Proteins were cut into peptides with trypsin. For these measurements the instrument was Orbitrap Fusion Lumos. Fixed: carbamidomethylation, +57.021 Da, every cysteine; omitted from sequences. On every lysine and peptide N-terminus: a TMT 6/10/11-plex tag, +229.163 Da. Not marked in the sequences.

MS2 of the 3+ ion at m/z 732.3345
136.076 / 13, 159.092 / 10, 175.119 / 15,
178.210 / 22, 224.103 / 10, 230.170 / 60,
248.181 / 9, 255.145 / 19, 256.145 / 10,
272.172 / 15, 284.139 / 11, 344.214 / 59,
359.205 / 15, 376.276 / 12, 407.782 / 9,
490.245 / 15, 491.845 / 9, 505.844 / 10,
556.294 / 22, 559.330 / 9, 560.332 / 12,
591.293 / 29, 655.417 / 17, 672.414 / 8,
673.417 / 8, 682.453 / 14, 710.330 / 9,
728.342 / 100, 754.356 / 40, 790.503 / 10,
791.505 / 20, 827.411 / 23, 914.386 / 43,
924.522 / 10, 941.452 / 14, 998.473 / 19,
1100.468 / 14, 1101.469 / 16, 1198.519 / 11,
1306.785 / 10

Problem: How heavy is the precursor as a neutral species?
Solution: With 1.00728 as the proton mass, (m/z − 1.00728) × 3 = 2193.982 Da.

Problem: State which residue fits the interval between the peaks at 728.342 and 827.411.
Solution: The gap amounts to 99.069; the matching residue is valine (V) at residue mass 99.068.

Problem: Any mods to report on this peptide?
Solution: The answer is no.

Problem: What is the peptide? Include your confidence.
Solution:
#1 NPDGDVNGPWCYTMSPR - 99%

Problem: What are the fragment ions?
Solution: y1 +R (175.119); y2 +P (272.172); y3 +S (359.205); y4 +M (490.245); y5 +T (591.293); y6 +Y (754.356); y7 +C (914.386); y8 +W (1100.468); b1 +N (344.214); b3 +PD (556.294); b5 +GD (728.342); b6 +V (827.411); b7 +N (941.452); b8 +G (998.473); y2-NH3 (255.145); b5-H2O (710.330); int. PW-CO (256.145); int. PW (284.139); imm Y (136.076); imm W (159.092); intact tag (230.170); y8 isotope (1101.469)

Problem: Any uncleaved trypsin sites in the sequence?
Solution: The peptide contains none.